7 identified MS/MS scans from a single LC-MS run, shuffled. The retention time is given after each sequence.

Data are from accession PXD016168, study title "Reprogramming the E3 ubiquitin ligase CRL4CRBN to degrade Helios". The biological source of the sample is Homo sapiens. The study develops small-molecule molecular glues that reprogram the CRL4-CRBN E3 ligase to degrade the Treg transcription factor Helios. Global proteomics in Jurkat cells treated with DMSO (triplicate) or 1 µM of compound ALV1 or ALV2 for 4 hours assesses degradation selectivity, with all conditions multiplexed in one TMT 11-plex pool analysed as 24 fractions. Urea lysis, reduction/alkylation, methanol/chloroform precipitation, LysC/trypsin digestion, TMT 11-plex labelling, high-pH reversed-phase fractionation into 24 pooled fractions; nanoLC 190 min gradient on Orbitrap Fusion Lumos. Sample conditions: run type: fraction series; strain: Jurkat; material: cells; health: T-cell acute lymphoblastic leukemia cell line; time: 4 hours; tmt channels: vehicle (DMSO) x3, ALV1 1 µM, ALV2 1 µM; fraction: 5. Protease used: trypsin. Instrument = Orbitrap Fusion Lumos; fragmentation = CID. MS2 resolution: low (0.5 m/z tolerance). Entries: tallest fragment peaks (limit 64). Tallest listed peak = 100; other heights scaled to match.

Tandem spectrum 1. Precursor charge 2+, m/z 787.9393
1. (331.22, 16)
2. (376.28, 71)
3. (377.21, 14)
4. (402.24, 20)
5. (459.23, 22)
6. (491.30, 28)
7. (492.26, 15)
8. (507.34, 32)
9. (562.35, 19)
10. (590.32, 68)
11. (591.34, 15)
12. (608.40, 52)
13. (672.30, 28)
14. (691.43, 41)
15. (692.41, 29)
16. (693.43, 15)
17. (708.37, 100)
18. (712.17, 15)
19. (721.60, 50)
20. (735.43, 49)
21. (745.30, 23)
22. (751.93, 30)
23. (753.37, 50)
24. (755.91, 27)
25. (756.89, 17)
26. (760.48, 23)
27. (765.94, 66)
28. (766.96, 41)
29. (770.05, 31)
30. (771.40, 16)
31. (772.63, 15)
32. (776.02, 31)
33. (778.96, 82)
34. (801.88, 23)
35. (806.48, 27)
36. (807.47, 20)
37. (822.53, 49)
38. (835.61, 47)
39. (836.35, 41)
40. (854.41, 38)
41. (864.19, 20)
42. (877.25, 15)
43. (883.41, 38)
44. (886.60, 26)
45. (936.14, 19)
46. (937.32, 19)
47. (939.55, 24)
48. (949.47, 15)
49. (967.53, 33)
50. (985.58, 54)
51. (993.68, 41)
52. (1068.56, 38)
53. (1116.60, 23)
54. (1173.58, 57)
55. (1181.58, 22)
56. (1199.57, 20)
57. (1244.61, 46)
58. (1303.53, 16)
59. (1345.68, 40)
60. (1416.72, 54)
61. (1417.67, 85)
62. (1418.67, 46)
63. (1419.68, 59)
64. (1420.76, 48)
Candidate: [TMT6plex]-TAGMYTLTMK[TMT6plex] (near certain, 99%)
Annotated peaks:
1. (331.22, 16) b1
2. (376.28, 71) y1
3. (377.21, 14) y1 13C
4. (402.24, 20) b2
5. (459.23, 22) b3
6. (491.30, 28) none
7. (492.26, 15) none
8. (507.34, 32) y2
9. (562.35, 19) a4
10. (590.32, 68) b4
11. (591.34, 15) none
12. (608.40, 52) y3
13. (672.30, 28) none
14. (691.43, 41) none
15. (692.41, 29) none
16. (693.43, 15) none
17. (708.37, 100) none
18. (712.17, 15) none
19. (721.60, 50) y4
20. (735.43, 49) none
21. (745.30, 23) none
22. (751.93, 30) none
23. (753.37, 50) b5
24. (755.91, 27) none
25. (756.89, 17) none
26. (760.48, 23) none
27. (765.94, 66) none
28. (766.96, 41) none
29. (770.05, 31) none
30. (771.40, 16) none
31. (772.63, 15) none
32. (776.02, 31) none
33. (778.96, 82) parent-H2O^2
34. (801.88, 23) none
35. (806.48, 27) none
36. (807.47, 20) none
37. (822.53, 49) y5
38. (835.61, 47) none
39. (836.35, 41) none
40. (854.41, 38) b6
41. (864.19, 20) none
42. (877.25, 15) none
43. (883.41, 38) none
44. (886.60, 26) none
45. (936.14, 19) none
46. (937.32, 19) none
47. (939.55, 24) a7
48. (949.47, 15) b7-H2O
49. (967.53, 33) b7
50. (985.58, 54) y6
51. (993.68, 41) none
52. (1068.56, 38) b8
53. (1116.60, 23) y7
54. (1173.58, 57) y8
55. (1181.58, 22) b9-H2O
56. (1199.57, 20) b9
57. (1244.61, 46) y9
58. (1303.53, 16) none
59. (1345.68, 40) none
60. (1416.72, 54) none
61. (1417.67, 85) none
62. (1418.67, 46) none
63. (1419.68, 59) none
64. (1420.76, 48) none
Retention time: 105.4 min

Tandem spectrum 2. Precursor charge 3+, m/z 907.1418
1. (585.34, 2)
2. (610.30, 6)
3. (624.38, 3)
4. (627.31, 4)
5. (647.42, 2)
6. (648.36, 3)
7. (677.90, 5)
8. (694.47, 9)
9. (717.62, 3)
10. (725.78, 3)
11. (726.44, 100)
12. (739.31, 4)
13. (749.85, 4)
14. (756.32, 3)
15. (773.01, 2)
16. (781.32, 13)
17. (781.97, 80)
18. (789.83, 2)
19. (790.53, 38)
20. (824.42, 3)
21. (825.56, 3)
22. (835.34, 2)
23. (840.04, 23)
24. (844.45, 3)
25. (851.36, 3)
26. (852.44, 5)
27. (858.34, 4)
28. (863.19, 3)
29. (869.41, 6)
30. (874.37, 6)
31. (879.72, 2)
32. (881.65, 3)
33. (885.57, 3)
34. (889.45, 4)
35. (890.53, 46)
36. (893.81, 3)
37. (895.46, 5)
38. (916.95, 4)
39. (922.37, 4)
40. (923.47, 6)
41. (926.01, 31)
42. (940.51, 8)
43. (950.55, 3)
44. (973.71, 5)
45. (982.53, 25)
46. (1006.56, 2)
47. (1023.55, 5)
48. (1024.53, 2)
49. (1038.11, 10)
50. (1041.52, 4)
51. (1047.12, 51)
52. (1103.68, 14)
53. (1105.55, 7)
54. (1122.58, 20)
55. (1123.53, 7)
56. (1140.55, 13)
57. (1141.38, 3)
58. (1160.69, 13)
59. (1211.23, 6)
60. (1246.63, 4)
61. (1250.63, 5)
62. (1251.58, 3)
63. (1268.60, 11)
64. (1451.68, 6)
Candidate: LNATNIELATVQPGQNFHM[Oxidation]FTK[TMT6plex] (near certain, 98%)
Annotated peaks:
1. (585.34, 2) none
2. (610.30, 6) b6-NH3
3. (624.38, 3) y3
4. (627.31, 4) b6
5. (647.42, 2) none
6. (648.36, 3) none
7. (677.90, 5) none
8. (694.47, 9) none
9. (717.62, 3) none
10. (725.78, 3) none
11. (726.44, 100) y10^2
12. (739.31, 4) b7-NH3
13. (749.85, 4) none
14. (756.32, 3) b7
15. (773.01, 2) none
16. (781.32, 13) y11-H2O^2
17. (781.97, 80) none
18. (789.83, 2) none
19. (790.53, 38) y11^2
20. (824.42, 3) none
21. (825.56, 3) none
22. (835.34, 2) none
23. (840.04, 23) y12^2
24. (844.45, 3) none
25. (851.36, 3) b8-H2O
26. (852.44, 5) b8-NH3
27. (858.34, 4) none
28. (863.19, 3) none
29. (869.41, 6) b8
30. (874.37, 6) none
31. (879.72, 2) none
32. (881.65, 3) none
33. (885.57, 3) none
34. (889.45, 4) none
35. (890.53, 46) y13^2
36. (893.81, 3) none
37. (895.46, 5) none
38. (916.95, 4) none
39. (922.37, 4) none
40. (923.47, 6) b9-NH3
41. (926.01, 31) y14^2
42. (940.51, 8) b9
43. (950.55, 3) none
44. (973.71, 5) none
45. (982.53, 25) y15^2
46. (1006.56, 2) none
47. (1023.55, 5) b10-H2O
48. (1024.53, 2) none
49. (1038.11, 10) y16-H2O^2
50. (1041.52, 4) b10
51. (1047.12, 51) y16^2
52. (1103.68, 14) y17^2
53. (1105.55, 7) none
54. (1122.58, 20) none
55. (1123.53, 7) none
56. (1140.55, 13) b11
57. (1141.38, 3) b11 13C
58. (1160.69, 13) y18^2
59. (1211.23, 6) y19^2
60. (1246.63, 4) y20^2
61. (1250.63, 5) b12-H2O
62. (1251.58, 3) none
63. (1268.60, 11) b12
64. (1451.68, 6) y10
Retention time: 123.7 min

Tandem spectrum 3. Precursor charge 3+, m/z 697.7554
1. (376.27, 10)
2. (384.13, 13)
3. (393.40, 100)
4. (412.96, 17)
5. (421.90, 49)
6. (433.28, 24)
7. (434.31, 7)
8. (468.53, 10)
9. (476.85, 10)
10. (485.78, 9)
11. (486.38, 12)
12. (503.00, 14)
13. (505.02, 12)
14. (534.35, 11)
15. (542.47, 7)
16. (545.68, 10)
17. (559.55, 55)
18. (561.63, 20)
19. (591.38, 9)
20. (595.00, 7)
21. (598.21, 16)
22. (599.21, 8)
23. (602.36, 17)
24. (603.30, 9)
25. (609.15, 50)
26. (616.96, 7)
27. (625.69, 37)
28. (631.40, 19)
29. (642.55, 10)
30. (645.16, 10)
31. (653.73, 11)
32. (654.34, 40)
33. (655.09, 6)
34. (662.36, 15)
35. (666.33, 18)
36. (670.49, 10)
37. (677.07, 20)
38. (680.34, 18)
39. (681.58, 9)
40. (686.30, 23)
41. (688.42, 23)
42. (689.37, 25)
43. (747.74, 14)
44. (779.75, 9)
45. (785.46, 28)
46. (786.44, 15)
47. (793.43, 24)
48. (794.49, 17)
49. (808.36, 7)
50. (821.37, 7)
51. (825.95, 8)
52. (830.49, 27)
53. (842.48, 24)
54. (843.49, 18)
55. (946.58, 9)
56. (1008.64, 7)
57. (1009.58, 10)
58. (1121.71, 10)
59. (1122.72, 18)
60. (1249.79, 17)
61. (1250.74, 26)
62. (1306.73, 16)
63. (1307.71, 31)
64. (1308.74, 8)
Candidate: TVLQRPLSLIQGPPGTGK[TMT6plex] (near certain, 99%)
Annotated peaks:
1. (376.27, 10) y1
2. (384.13, 13) none
3. (393.40, 100) y6^2
4. (412.96, 17) none
5. (421.90, 49) y7^2
6. (433.28, 24) y2
7. (434.31, 7) y2 13C
8. (468.53, 10) none
9. (476.85, 10) none
10. (485.78, 9) y8^2
11. (486.38, 12) none
12. (503.00, 14) none
13. (505.02, 12) b9^2
14. (534.35, 11) y3
15. (542.47, 7) y9^2
16. (545.68, 10) none
17. (559.55, 55) none
18. (561.63, 20) b10^2
19. (591.38, 9) y4
20. (595.00, 7) none
21. (598.21, 16) none
22. (599.21, 8) none
23. (602.36, 17) none
24. (603.30, 9) none
25. (609.15, 50) none
26. (616.96, 7) none
27. (625.69, 37) b11^2
28. (631.40, 19) none
29. (642.55, 10) y11^2
30. (645.16, 10) none
31. (653.73, 11) none
32. (654.34, 40) b12^2
33. (655.09, 6) none
34. (662.36, 15) none
35. (666.33, 18) none
36. (670.49, 10) none
37. (677.07, 20) none
38. (680.34, 18) none
39. (681.58, 9) none
40. (686.30, 23) none
41. (688.42, 23) y5
42. (689.37, 25) none
43. (747.74, 14) y13^2
44. (779.75, 9) b15^2
45. (785.46, 28) y6
46. (786.44, 15) y6 13C
47. (793.43, 24) none
48. (794.49, 17) none
49. (808.36, 7) b7
50. (821.37, 7) none
51. (825.95, 8) y14^2
52. (830.49, 27) none
53. (842.48, 24) y7
54. (843.49, 18) none
55. (946.58, 9) none
56. (1008.64, 7) b9
57. (1009.58, 10) none
58. (1121.71, 10) b10
59. (1122.72, 18) none
60. (1249.79, 17) b11
61. (1250.74, 26) none
62. (1306.73, 16) b12
63. (1307.71, 31) none
64. (1308.74, 8) none
Retention time: 107.2 min

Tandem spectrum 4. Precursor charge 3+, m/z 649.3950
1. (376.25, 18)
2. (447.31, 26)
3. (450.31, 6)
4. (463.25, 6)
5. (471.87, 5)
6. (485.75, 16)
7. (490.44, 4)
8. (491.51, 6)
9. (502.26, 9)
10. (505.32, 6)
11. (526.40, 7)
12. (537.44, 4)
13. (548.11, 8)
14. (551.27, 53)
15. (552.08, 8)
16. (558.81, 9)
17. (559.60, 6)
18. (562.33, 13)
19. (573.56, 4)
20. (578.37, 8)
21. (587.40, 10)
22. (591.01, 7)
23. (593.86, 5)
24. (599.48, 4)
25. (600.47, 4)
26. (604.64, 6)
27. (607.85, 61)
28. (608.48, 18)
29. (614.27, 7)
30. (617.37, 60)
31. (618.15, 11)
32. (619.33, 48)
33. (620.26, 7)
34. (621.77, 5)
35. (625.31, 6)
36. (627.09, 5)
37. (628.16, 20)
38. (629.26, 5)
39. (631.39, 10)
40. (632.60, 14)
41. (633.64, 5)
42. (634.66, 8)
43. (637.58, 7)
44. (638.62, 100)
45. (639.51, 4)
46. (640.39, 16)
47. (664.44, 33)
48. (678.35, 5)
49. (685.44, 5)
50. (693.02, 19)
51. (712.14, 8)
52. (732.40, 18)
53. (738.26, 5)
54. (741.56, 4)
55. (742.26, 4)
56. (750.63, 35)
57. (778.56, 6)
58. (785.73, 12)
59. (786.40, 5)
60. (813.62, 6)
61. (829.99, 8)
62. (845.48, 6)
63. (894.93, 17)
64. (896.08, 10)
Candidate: [TMT6plex]-K[TMT6plex]PNTAMLLGDAK[TMT6plex] (near certain, 99%)
Annotated peaks:
1. (376.25, 18) y1
2. (447.31, 26) y2
3. (450.31, 6) none
4. (463.25, 6) none
5. (471.87, 5) none
6. (485.75, 16) b5^2
7. (490.44, 4) none
8. (491.51, 6) none
9. (502.26, 9) none
10. (505.32, 6) none
11. (526.40, 7) none
12. (537.44, 4) none
13. (548.11, 8) none
14. (551.27, 53) b6^2
15. (552.08, 8) none
16. (558.81, 9) none
17. (559.60, 6) none
18. (562.33, 13) y3
19. (573.56, 4) none
20. (578.37, 8) none
21. (587.40, 10) b1
22. (591.01, 7) none
23. (593.86, 5) none
24. (599.48, 4) none
25. (600.47, 4) none
26. (604.64, 6) none
27. (607.85, 61) b7^2
28. (608.48, 18) none
29. (614.27, 7) none
30. (617.37, 60) none
31. (618.15, 11) none
32. (619.33, 48) y4
33. (620.26, 7) y4 13C
34. (621.77, 5) none
35. (625.31, 6) none
36. (627.09, 5) none
37. (628.16, 20) none
38. (629.26, 5) none
39. (631.39, 10) none
40. (632.60, 14) none
41. (633.64, 5) none
42. (634.66, 8) none
43. (637.58, 7) none
44. (638.62, 100) none
45. (639.51, 4) none
46. (640.39, 16) none
47. (664.44, 33) b8^2
48. (678.35, 5) none
49. (685.44, 5) none
50. (693.02, 19) b9^2
51. (712.14, 8) none
52. (732.40, 18) y5
53. (738.26, 5) none
54. (741.56, 4) none
55. (742.26, 4) none
56. (750.63, 35) b10^2
57. (778.56, 6) none
58. (785.73, 12) none
59. (786.40, 5) none
60. (813.62, 6) none
61. (829.99, 8) none
62. (845.48, 6) y6
63. (894.93, 17) none
64. (896.08, 10) none
Retention time: 91.5 min

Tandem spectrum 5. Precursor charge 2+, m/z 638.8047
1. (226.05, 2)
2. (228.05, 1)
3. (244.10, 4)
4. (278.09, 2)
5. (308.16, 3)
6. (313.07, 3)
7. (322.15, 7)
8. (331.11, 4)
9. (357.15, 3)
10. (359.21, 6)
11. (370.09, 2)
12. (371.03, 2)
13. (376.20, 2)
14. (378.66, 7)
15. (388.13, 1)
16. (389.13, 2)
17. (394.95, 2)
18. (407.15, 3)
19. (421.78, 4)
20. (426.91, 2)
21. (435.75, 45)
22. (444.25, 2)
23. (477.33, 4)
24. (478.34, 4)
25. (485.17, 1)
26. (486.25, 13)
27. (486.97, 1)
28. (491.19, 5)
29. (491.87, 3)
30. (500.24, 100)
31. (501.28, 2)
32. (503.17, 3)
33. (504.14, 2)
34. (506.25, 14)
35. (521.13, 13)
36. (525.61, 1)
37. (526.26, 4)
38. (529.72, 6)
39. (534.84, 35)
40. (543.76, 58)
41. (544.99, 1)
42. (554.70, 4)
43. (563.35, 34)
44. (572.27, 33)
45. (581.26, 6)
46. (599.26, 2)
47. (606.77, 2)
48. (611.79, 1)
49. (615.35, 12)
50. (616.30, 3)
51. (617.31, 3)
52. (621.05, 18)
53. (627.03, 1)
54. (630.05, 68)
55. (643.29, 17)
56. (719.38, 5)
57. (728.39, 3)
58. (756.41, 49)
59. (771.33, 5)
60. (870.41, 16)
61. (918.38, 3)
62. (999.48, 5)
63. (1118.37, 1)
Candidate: [TMT6plex]-EFHLNESGD (near certain, 99%)
Annotated peaks:
1. (226.05, 2) none
2. (228.05, 1) none
3. (244.10, 4) none
4. (278.09, 2) y3
5. (308.16, 3) none
6. (313.07, 3) none
7. (322.15, 7) none
8. (331.11, 4) a1
9. (357.15, 3) none
10. (359.21, 6) b1
11. (370.09, 2) none
12. (371.03, 2) none
13. (376.20, 2) none
14. (378.66, 7) none
15. (388.13, 1) none
16. (389.13, 2) y4-H2O
17. (394.95, 2) none
18. (407.15, 3) y4
19. (421.78, 4) none
20. (426.91, 2) none
21. (435.75, 45) b5^2
22. (444.25, 2) none
23. (477.33, 4) none
24. (478.34, 4) none
25. (485.17, 1) none
26. (486.25, 13) none
27. (486.97, 1) none
28. (491.19, 5) none
29. (491.87, 3) none
30. (500.24, 100) b6^2
31. (501.28, 2) none
32. (503.17, 3) y5-H2O
33. (504.14, 2) none
34. (506.25, 14) b2
35. (521.13, 13) y5
36. (525.61, 1) none
37. (526.26, 4) none
38. (529.72, 6) none
39. (534.84, 35) none
40. (543.76, 58) b7^2
41. (544.99, 1) none
42. (554.70, 4) none
43. (563.35, 34) none
44. (572.27, 33) b8^2
45. (581.26, 6) none
46. (599.26, 2) none
47. (606.77, 2) none
48. (611.79, 1) none
49. (615.35, 12) a3
50. (616.30, 3) none
51. (617.31, 3) none
52. (621.05, 18) none
53. (627.03, 1) none
54. (630.05, 68) parent-H2O^2
55. (643.29, 17) b3
56. (719.38, 5) none
57. (728.39, 3) a4
58. (756.41, 49) b4
59. (771.33, 5) y7
60. (870.41, 16) b5
61. (918.38, 3) y8
62. (999.48, 5) b6
63. (1118.37, 1) none
Retention time: 37.2 min

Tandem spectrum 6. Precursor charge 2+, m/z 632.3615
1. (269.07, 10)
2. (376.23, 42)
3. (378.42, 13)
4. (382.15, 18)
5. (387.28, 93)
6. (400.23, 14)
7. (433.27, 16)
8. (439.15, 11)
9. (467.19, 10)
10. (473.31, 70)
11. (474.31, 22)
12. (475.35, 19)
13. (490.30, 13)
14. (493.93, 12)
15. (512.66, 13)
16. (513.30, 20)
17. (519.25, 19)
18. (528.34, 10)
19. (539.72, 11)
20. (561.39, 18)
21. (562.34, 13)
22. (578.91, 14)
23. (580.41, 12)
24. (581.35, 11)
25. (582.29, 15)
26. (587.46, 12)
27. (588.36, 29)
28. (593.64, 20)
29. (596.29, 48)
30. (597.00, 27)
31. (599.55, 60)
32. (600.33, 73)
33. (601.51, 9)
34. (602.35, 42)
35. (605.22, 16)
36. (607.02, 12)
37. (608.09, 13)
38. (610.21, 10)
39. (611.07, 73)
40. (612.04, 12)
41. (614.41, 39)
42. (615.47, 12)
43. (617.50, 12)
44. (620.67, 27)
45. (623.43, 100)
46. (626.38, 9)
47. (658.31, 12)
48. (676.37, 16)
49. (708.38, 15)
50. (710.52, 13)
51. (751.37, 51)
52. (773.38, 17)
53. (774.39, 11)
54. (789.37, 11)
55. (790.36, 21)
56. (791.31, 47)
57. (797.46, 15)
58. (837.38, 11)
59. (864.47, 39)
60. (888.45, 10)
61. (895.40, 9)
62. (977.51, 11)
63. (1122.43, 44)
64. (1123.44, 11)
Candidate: NATIIYDPK[TMT6plex] (near certain, 99%)
Annotated peaks:
1. (269.07, 10) b3-H2O
2. (376.23, 42) y1
3. (378.42, 13) none
4. (382.15, 18) b4-H2O
5. (387.28, 93) none
6. (400.23, 14) b4
7. (433.27, 16) none
8. (439.15, 11) none
9. (467.19, 10) none
10. (473.31, 70) y2
11. (474.31, 22) y2 13C
12. (475.35, 19) none
13. (490.30, 13) none
14. (493.93, 12) none
15. (512.66, 13) none
16. (513.30, 20) b5
17. (519.25, 19) none
18. (528.34, 10) none
19. (539.72, 11) none
20. (561.39, 18) none
21. (562.34, 13) none
22. (578.91, 14) none
23. (580.41, 12) none
24. (581.35, 11) none
25. (582.29, 15) none
26. (587.46, 12) none
27. (588.36, 29) y3
28. (593.64, 20) none
29. (596.29, 48) none
30. (597.00, 27) none
31. (599.55, 60) none
32. (600.33, 73) none
33. (601.51, 9) none
34. (602.35, 42) none
35. (605.22, 16) none
36. (607.02, 12) none
37. (608.09, 13) none
38. (610.21, 10) none
39. (611.07, 73) none
40. (612.04, 12) none
41. (614.41, 39) none
42. (615.47, 12) none
43. (617.50, 12) none
44. (620.67, 27) none
45. (623.43, 100) parent-H2O^2
46. (626.38, 9) none
47. (658.31, 12) b6-H2O
48. (676.37, 16) b6
49. (708.38, 15) none
50. (710.52, 13) none
51. (751.37, 51) y4
52. (773.38, 17) b7-H2O
53. (774.39, 11) none
54. (789.37, 11) none
55. (790.36, 21) none
56. (791.31, 47) b7
57. (797.46, 15) none
58. (837.38, 11) none
59. (864.47, 39) y5
60. (888.45, 10) b8
61. (895.40, 9) none
62. (977.51, 11) y6
63. (1122.43, 44) none
64. (1123.44, 11) none
Retention time: 49.9 min

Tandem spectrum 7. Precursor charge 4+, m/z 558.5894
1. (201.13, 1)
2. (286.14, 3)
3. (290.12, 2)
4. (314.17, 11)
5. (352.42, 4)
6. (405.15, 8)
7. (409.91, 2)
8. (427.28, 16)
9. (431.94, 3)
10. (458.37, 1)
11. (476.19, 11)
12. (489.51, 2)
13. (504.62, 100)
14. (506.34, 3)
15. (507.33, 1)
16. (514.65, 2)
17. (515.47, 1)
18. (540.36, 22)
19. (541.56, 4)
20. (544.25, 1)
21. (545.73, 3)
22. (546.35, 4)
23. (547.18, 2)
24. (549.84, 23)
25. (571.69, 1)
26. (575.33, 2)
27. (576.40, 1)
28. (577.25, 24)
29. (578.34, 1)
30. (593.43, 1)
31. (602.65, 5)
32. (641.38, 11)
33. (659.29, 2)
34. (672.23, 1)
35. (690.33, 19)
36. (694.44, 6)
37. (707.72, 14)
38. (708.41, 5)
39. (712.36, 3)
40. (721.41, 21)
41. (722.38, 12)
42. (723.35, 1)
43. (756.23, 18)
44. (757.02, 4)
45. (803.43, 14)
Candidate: [TMT6plex]-YISQPPLLLDVHIHK[TMT6plex] (near certain, 99%)
Annotated peaks:
1. (201.13, 1) none
2. (286.14, 3) none
3. (290.12, 2) none
4. (314.17, 11) y3^2
5. (352.42, 4) none
6. (405.15, 8) none
7. (409.91, 2) none
8. (427.28, 16) none
9. (431.94, 3) y5^2
10. (458.37, 1) none
11. (476.19, 11) none
12. (489.51, 2) none
13. (504.62, 100) y11^3
14. (506.34, 3) b2
15. (507.33, 1) b2 13C
16. (514.65, 2) none
17. (515.47, 1) none
18. (540.36, 22) none
19. (541.56, 4) none
20. (544.25, 1) none
21. (545.73, 3) y7^2
22. (546.35, 4) none
23. (547.18, 2) none
24. (549.84, 23) none
25. (571.69, 1) none
26. (575.33, 2) none
27. (576.40, 1) none
28. (577.25, 24) none
29. (578.34, 1) none
30. (593.43, 1) none
31. (602.65, 5) y8^2
32. (641.38, 11) none
33. (659.29, 2) none
34. (672.23, 1) none
35. (690.33, 19) none
36. (694.44, 6) none
37. (707.72, 14) y10^2
38. (708.41, 5) none
39. (712.36, 3) none
40. (721.41, 21) b4
41. (722.38, 12) b4 13C
42. (723.35, 1) none
43. (756.23, 18) y11^2
44. (757.02, 4) none
45. (803.43, 14) b12^2
Retention time: 150.0 min